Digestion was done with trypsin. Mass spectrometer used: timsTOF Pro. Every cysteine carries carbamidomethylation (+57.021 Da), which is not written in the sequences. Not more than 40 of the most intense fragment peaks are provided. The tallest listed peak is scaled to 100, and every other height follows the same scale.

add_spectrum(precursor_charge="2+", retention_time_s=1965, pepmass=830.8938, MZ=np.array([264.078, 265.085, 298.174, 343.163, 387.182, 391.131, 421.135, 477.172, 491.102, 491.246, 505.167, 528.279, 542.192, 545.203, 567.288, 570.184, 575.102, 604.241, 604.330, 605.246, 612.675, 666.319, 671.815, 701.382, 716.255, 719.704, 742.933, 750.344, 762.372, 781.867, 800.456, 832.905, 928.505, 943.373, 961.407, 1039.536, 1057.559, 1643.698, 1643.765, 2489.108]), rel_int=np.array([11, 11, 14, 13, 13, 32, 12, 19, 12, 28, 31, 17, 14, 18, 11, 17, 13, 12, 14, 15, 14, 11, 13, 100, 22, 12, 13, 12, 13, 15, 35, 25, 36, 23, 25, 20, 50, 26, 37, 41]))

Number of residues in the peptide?
The peptide is 14 residues long.

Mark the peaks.
491.25,y4
604.33,y5 +L
701.38,y6 +P
800.46,y7 +V
928.51,y8 +Q
1057.56,y9 +E
391.13,b3 +NM(ox)E
505.17,b4 +N
604.24,b5 +V
387.18,y3-NH3
1039.54,y9-H2O
716.26,b6-NH3
943.37,b8-NH3
298.17,int. PLS
343.16,int. ENV

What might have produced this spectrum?
NM(ox)ENVEQVPLSQEK
Confidence: very high
Other candidates: none found